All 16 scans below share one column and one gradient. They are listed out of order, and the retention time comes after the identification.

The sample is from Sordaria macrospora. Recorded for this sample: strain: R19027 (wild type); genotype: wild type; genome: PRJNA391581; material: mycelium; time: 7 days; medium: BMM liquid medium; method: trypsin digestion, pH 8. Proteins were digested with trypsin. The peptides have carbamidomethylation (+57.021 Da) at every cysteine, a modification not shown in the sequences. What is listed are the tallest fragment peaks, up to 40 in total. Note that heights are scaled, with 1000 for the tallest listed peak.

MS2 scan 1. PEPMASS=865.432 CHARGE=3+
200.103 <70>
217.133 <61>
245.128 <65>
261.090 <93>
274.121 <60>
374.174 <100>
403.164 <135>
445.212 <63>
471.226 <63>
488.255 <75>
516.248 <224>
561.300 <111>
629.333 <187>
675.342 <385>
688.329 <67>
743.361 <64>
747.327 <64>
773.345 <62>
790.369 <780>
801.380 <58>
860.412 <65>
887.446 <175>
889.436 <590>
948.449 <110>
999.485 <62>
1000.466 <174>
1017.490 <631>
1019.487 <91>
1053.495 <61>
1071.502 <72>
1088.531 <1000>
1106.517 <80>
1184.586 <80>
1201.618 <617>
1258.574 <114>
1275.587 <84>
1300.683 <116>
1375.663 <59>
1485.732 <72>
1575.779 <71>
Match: AAMELLGDFASSTVIAQVDNGSLER (high)
Peak annotations: 561.30 y5 | 675.34 y6 | 790.37 y7 | 889.44 y8 | 1017.49 y9 | 1088.53 y10 | 1201.62 y11 | 1300.68 y12 | 274.12 b3 | 403.16 b4 | 516.25 b5 | 629.33 b6 | 801.38 b8 | 948.45 b9 | 1019.49 b10 | 1106.52 b11 | 773.35 y7-NH3 | 999.49 y9-H2O | 1000.47 y9-NH3 | 1071.50 y10-NH3 | 1184.59 y11-NH3 | 1375.66 b14-H2O | 488.26 a5 | 200.10 internal AQ | 261.09 internal ME | 374.17 internal MEL | 445.21 internal AMEL
RT: 94.5 min

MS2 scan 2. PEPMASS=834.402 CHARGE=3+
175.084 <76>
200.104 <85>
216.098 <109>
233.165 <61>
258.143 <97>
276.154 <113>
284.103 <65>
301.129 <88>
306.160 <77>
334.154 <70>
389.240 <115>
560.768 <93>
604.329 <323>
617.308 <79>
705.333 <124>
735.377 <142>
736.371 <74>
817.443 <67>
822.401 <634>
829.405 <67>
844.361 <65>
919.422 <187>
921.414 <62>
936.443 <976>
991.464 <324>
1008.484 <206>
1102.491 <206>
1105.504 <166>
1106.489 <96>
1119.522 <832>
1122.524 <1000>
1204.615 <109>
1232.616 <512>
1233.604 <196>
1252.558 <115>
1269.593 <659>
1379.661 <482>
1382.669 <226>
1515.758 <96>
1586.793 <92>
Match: FKEHYSQAQLFWNSMSQIEK (high)
Peak annotations: 276.15 y2 | 389.24 y3 | 604.33 y5 | 735.38 y6 | 822.40 y7 | 936.44 y8 | 1122.52 y9 | 1269.59 y10 | 1382.67 y11 | 705.33 b5 | 991.46 b8 | 1119.52 b9 | 1232.62 b10 | 1379.66 b11 | 258.14 y2-H2O | 919.42 y8-NH3 | 1105.50 y9-NH3 | 1252.56 y10-NH3 | 1102.49 b9-NH3 | 1204.62 a10 | 200.10 internal QA | 216.10 internal SQ | 301.13 internal HY | 306.16 internal FW-CO | 334.15 internal FW
RT: 58.6 min

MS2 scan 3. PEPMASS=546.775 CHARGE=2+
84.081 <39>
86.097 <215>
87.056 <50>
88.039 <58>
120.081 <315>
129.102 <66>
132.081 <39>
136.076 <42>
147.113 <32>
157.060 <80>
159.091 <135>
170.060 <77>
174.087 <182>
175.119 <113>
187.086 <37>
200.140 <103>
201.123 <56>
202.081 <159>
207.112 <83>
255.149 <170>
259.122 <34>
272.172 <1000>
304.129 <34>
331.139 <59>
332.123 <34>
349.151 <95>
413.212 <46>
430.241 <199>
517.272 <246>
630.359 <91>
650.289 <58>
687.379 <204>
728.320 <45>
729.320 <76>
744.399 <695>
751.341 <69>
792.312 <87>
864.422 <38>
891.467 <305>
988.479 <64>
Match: NSFGGLSPASR (high)
Peak annotations: 175.12 y1 | 430.24 y4 | 517.27 y5 | 630.36 y6 | 687.38 y7 | 744.40 y8 | 891.47 y9 | 202.08 b2 | 349.15 b3 | 413.21 y4-NH3 | 331.14 b3-H2O | 332.12 b3-NH3 | 87.06 a1 | 174.09 a2 | 201.12 internal LS | 86.10 imm(L/I) | 120.08 imm(F)
RT: 27.0 min

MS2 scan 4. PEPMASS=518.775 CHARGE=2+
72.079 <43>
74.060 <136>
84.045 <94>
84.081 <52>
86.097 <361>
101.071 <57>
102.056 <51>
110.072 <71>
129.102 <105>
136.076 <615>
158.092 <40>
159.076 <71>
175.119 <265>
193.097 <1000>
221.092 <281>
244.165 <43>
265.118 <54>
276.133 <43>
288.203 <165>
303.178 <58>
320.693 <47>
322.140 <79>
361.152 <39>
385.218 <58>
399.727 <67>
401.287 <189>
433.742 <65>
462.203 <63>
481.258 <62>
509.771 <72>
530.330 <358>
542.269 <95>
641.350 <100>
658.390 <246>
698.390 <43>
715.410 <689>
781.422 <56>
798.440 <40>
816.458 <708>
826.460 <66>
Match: GYTGQELIR (high)
Peak annotations: 175.12 y1 | 288.20 y2 | 401.29 y3 | 530.33 y4 | 658.39 y5 | 715.41 y6 | 816.46 y7 | 221.09 b2 | 322.14 b3 | 158.09 y1-NH3 | 320.69 y5-H2O++ | 698.39 y6-NH3 | 798.44 y7-H2O | 399.73 y7-H2O++ | 481.26 y8-H2O++ | 361.15 b4-H2O | 193.10 a2 | 509.77 precursor-H2O++ | 159.08 internal TG | 265.12 internal YT | 74.06 imm(T) | 84.05 imm(E-H2O) | 86.10 imm(L/I) | 101.07 imm(Q) | 102.06 imm(E) | 136.08 imm(Y)
RT: 27.7 min

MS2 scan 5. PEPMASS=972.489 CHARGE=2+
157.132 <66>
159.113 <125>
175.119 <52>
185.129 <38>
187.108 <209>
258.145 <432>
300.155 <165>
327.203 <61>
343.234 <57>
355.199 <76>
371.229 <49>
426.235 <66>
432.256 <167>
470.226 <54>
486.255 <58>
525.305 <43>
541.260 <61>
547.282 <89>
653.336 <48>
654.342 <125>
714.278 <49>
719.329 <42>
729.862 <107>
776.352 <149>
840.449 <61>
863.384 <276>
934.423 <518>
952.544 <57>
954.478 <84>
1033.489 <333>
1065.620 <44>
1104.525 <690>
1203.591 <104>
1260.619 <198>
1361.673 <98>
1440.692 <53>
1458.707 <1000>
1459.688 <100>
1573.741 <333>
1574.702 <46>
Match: SVAIDPTGVAVASGGDDGTVR (high)
Peak annotations: 175.12 y1 | 432.26 y4 | 547.28 y5 | 719.33 y7 | 776.35 y8 | 863.38 y9 | 934.42 y10 | 1033.49 y11 | 1104.53 y12 | 1203.59 y13 | 1260.62 y14 | 1361.67 y15 | 1458.71 y16 | 729.86 y16++ | 1573.74 y17 | 187.11 b2 | 258.15 b3 | 371.23 b4 | 486.26 b5 | 840.45 b9 | 159.11 a2 | 343.23 a4 | 157.13 internal AI-CO | 185.13 internal AI | 300.16 internal AID | 327.20 internal GVAV | 355.20 internal PTGV | 426.24 internal PTGVA | 525.31 internal PTGVAV
RT: 52.4 min

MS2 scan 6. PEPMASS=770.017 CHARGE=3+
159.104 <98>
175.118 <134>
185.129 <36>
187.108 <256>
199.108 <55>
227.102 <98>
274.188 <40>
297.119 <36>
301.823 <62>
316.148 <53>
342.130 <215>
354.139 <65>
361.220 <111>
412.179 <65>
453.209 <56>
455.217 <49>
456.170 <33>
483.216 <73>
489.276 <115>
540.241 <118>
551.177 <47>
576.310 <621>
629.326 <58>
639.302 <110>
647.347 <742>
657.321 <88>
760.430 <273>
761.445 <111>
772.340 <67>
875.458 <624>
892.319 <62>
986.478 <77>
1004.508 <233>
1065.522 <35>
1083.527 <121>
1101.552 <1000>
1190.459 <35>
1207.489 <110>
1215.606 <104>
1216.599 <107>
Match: SVEGGAGVDSSM[Oxidation]NPEDLASQSVR (high)
Peak annotations: 175.12 y1 | 274.19 y2 | 361.22 y3 | 489.28 y4 | 576.31 y5 | 647.35 y6 | 760.43 y7 | 875.46 y8 | 1004.51 y9 | 1101.55 y10 | 1215.61 y11 | 187.11 b2 | 316.15 b3 | 657.32 b8 | 772.34 b9 | 1207.49 b13 | 986.48 y9-H2O | 412.18 b5-H2O | 483.22 b6-H2O | 540.24 b7-H2O | 639.30 b8-H2O | 1190.46 b13-NH3 | 629.33 a8 | 185.13 internal LA | 199.11 internal PE-CO | 227.10 internal PE | 342.13 internal PED | 455.22 internal PEDL | 456.17 internal NPED | 1216.60 y11 13C
RT: 43.6 min

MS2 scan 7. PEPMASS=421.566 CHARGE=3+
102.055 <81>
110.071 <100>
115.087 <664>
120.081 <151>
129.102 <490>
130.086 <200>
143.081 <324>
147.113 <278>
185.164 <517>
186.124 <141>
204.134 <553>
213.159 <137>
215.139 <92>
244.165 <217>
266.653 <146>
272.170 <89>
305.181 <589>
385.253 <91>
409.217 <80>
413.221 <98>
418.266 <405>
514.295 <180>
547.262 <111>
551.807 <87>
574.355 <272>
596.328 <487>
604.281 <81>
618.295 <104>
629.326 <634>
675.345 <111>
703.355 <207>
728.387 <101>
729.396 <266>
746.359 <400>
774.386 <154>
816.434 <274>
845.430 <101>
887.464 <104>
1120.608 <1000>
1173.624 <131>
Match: AANRFEGVLTGK (high)
Peak annotations: 147.11 y1 | 204.13 y2 | 305.18 y3 | 418.27 y4 | 574.36 y6 | 1120.61 y10 | 596.33 y11++ | 143.08 b2 | 413.22 b4 | 746.36 b7 | 845.43 b8 | 129.10 y1-H2O | 130.09 y1-NH3 | 186.12 y2-H2O | 551.81 y10-H2O++ | 115.09 a2 | 185.16 internal VL-CO | 213.16 internal VL | 215.14 internal LT | 547.26 internal NRFE | 102.06 imm(E) | 120.08 imm(F)
RT: 25.5 min

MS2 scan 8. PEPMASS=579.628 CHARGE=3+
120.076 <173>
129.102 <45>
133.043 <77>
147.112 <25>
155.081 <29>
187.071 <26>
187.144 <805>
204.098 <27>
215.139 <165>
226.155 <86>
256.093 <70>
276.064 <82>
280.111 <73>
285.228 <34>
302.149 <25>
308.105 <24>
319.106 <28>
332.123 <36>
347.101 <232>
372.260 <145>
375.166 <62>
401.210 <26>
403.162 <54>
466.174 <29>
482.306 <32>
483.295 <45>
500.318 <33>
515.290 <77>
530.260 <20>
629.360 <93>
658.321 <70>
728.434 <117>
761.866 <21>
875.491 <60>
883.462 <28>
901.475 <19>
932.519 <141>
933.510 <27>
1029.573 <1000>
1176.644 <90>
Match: TLADCFPGFVEQPKK (high)
Peak annotations: 147.11 y1 | 372.26 y3 | 500.32 y4 | 629.36 y5 | 728.43 y6 | 875.49 y7 | 932.52 y8 | 1029.57 y9 | 515.29 y9++ | 1176.64 y10 | 761.87 y13++ | 215.14 b2 | 129.10 y1-H2O | 482.31 y4-H2O | 483.30 y4-NH3 | 187.14 a2 | 155.08 internal PG | 187.07 internal AD | 226.16 internal PK | 276.06 internal DC | 280.11 internal CF-CO | 302.15 internal FPG | 308.11 internal CF | 347.10 internal ADC | 530.26 internal PGFVE | 658.32 internal PGFVEQ | 133.04 imm(C(cam))
RT: 51.3 min

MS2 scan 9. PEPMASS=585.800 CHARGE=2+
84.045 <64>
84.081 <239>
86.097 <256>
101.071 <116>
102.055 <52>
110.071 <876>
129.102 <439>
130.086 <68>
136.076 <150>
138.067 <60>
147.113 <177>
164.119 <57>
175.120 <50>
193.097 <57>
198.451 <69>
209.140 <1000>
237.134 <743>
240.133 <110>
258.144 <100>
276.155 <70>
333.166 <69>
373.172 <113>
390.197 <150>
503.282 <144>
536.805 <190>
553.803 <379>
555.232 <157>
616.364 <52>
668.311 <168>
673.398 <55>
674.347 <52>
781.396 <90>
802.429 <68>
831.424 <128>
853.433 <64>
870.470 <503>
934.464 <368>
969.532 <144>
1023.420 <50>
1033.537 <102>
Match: HVNGM[Oxidation]LLNEK (high)
Peak annotations: 147.11 y1 | 276.16 y2 | 390.20 y3 | 503.28 y4 | 616.36 y5 | 934.46 y8 | 1033.54 y9 | 237.13 b2 | 555.23 b5 | 668.31 b6 | 781.40 b7 | 129.10 y1-H2O | 130.09 y1-NH3 | 258.14 y2-H2O | 373.17 y3-NH3 | 870.47 y8-CH4SO | 969.53 y9-CH4SO | 333.17 b3-H2O | 209.14 a2 | 553.80 precursor-CH4SO++ | 84.05 imm(E-H2O) | 84.08 imm(K-NH3) | 86.10 imm(L/I) | 102.06 imm(E) | 110.07 imm(H)
RT: 9.1 min

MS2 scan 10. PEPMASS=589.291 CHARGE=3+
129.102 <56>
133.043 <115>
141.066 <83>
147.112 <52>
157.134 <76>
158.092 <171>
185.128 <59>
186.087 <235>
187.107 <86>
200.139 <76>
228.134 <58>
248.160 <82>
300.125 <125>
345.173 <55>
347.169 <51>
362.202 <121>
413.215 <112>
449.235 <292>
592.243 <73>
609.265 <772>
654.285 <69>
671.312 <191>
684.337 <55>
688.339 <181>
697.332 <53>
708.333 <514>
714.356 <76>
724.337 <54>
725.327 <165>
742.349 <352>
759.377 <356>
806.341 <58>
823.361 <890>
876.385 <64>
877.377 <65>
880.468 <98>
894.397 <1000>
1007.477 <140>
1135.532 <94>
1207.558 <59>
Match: NANIFAGAIADVCSNTK (high)
Peak annotations: 147.11 y1 | 248.16 y2 | 362.20 y3 | 449.24 y4 | 609.27 y5 | 708.33 y6 | 823.36 y7 | 894.40 y8 | 1007.48 y9 | 1135.53 y11 | 186.09 b2 | 413.22 b4 | 688.34 b7 | 759.38 b8 | 129.10 y1-H2O | 345.17 y3-NH3 | 592.24 y5-NH3 | 806.34 y7-NH3 | 876.39 y8-H2O | 877.38 y8-NH3 | 671.31 b7-NH3 | 742.35 b8-NH3 | 158.09 a2 | 157.13 internal AI-CO | 185.13 internal AI | 200.14 internal NI-CO | 228.13 internal NI | 347.17 internal FAGA | 133.04 imm(C(cam))
RT: 62.6 min

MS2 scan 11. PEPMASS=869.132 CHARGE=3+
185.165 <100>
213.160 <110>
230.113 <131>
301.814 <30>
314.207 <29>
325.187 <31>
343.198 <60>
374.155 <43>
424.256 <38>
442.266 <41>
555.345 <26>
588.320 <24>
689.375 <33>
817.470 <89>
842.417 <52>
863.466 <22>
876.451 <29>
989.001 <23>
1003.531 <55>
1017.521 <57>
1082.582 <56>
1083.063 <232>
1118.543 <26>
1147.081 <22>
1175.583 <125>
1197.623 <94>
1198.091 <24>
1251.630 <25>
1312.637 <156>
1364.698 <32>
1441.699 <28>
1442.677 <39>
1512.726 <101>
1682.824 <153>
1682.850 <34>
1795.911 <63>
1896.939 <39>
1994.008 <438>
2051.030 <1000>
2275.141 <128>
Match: VLTQLGPTIGLAEHGDADKTGGLWR (high)
Peak annotations: 588.32 y5 | 689.38 y6 | 817.47 y7 | 1003.53 y9 | 1118.54 y10 | 1175.58 y11 | 1312.64 y12 | 1441.70 y13 | 1512.73 y14 | 1682.82 y16 | 1795.91 y17 | 1896.94 y18 | 1994.01 y19 | 2051.03 y20 | 213.16 b2 | 314.21 b3 | 442.27 b4 | 555.35 b5 | 989.00 y19-NH3++ | 1017.52 y20-NH3++ | 2275.14 y22-NH3 | 424.26 b4-H2O | 185.17 a2 | 863.47 precursor-NH3+++ | 230.11 internal TQ | 325.19 internal LTQ-H2O | 343.20 internal LTQ
RT: 61.5 min

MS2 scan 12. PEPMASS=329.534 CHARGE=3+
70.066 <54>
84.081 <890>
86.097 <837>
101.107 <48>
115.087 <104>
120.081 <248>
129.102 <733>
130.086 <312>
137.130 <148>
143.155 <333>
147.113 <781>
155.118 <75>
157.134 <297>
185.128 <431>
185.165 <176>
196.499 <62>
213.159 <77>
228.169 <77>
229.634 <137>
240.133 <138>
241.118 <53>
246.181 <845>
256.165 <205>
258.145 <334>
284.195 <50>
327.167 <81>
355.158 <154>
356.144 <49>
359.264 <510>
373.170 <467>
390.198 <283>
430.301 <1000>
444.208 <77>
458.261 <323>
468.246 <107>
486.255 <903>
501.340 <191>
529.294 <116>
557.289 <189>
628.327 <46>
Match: KEDIAALVK (high)
Peak annotations: 147.11 y1 | 246.18 y2 | 359.26 y3 | 430.30 y4 | 501.34 y5 | 258.15 b2 | 373.17 b3 | 486.26 b4 | 557.29 b5 | 628.33 b6 | 129.10 y1-H2O | 130.09 y1-NH3 | 228.17 y2-H2O | 240.13 b2-H2O | 241.12 b2-NH3 | 355.16 b3-H2O | 356.14 b3-NH3 | 468.25 b4-H2O | 101.11 a1 | 458.26 a4 | 529.29 a5 | 157.13 internal IA-CO | 185.13 internal IA | 185.17 internal LV-CO | 213.16 internal LV | 256.17 internal IAA | 284.20 internal ALV | 84.08 imm(K-NH3) | 86.10 imm(L/I)
RT: 25.1 min

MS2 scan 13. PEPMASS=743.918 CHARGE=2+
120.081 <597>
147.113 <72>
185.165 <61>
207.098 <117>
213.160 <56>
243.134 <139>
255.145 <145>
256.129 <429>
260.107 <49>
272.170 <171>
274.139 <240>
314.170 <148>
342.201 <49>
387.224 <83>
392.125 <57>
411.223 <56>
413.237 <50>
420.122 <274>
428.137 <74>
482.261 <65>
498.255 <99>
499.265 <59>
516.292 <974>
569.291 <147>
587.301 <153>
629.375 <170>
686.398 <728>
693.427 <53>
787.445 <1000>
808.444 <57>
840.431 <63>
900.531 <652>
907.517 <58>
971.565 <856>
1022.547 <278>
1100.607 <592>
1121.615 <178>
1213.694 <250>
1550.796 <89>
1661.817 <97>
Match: SSVLEAITGIPFPR (high)
Peak annotations: 272.17 y2 | 516.29 y4 | 629.38 y5 | 686.40 y6 | 787.45 y7 | 900.53 y8 | 971.57 y9 | 1100.61 y10 | 1213.69 y11 | 274.14 b3 | 387.22 b4 | 587.30 b6 | 255.15 y2-NH3 | 499.27 y4-NH3 | 256.13 b3-H2O | 498.26 b5-H2O | 569.29 b6-H2O | 185.17 internal VL-CO | 213.16 internal VL | 243.13 internal LE | 314.17 internal LEA | 342.20 internal VLE | 413.24 internal VLEA | 120.08 imm(F)
RT: 88.6 min

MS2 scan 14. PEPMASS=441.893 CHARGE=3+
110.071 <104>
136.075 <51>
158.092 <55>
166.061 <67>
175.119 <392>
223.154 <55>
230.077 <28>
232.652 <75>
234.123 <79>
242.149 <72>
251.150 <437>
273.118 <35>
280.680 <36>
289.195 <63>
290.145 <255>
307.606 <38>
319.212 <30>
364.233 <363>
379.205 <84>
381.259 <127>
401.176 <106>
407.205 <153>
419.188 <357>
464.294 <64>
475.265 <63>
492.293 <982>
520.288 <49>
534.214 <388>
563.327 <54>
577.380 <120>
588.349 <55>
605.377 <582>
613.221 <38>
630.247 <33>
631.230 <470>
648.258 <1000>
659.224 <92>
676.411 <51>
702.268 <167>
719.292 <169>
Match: IHLQLANDEDR (high)
Peak annotations: 175.12 y1 | 290.15 y2 | 419.19 y3 | 534.21 y4 | 648.26 y5 | 719.29 y6 | 251.15 b2 | 364.23 b3 | 492.29 b4 | 605.38 b5 | 676.41 b6 | 158.09 y1-NH3 | 273.12 y2-NH3 | 401.18 y3-H2O | 630.25 y5-H2O | 631.23 y5-NH3 | 702.27 y6-NH3 | 475.27 b4-NH3 | 588.35 b5-NH3 | 223.15 a2 | 464.29 a4 | 577.38 a5 | 230.08 internal ND | 242.15 internal LQ | 379.21 internal HLQ | 110.07 imm(H)
RT: 25.3 min

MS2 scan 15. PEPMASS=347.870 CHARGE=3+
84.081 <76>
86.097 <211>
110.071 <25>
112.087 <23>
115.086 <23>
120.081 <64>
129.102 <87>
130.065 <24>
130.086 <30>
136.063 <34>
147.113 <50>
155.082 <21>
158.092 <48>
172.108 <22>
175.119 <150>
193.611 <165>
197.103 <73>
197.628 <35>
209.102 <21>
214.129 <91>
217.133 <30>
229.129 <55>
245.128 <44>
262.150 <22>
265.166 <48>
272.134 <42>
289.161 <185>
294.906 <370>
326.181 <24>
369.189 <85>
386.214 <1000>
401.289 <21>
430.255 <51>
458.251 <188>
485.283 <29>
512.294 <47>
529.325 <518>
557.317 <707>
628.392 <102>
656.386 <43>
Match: GRPFVVPGGR (high)
Peak annotations: 175.12 y1 | 289.16 y3 | 386.21 y4 | 193.61 y4++ | 485.28 y5 | 214.13 b2 | 458.25 b4 | 557.32 b5 | 656.39 b6 | 158.09 y1-NH3 | 272.13 y3-NH3 | 369.19 y4-NH3 | 197.10 b2-NH3 | 430.26 a4 | 529.33 a5 | 628.39 a6 | 155.08 internal PG | 217.13 internal PF-CO | 245.13 internal PF | 112.09 imm(R-NH3) | 120.08 imm(F)
RT: 20.1 min

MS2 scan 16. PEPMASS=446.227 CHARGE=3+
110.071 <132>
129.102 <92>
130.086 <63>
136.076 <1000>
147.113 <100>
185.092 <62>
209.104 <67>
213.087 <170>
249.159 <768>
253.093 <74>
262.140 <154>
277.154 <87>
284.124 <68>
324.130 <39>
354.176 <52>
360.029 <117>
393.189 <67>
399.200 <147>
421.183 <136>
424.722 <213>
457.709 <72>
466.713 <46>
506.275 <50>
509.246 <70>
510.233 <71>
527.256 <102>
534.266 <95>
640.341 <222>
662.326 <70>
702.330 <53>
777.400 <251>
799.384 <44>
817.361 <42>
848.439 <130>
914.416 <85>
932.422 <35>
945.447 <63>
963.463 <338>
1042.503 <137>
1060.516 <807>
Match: LYPDAHIQHDK (high)
Peak annotations: 147.11 y1 | 262.14 y2 | 399.20 y3 | 527.26 y4 | 640.34 y5 | 777.40 y6 | 848.44 y7 | 424.72 y7++ | 963.46 y8 | 1060.52 y9 | 354.18 y9+++ | 277.15 b2 | 129.10 y1-H2O | 130.09 y1-NH3 | 509.25 y4-H2O | 510.23 y4-NH3 | 945.45 y8-H2O | 1042.50 y9-H2O | 249.16 a2 | 185.09 internal PD-CO | 209.10 internal AH | 213.09 internal PD | 253.09 internal HD | 284.12 internal PDA | 324.13 internal DAH | 421.18 internal PDAH | 534.27 internal PDAHI | 662.33 internal PDAHIQ | 110.07 imm(H) | 136.08 imm(Y)
RT: 9.6 min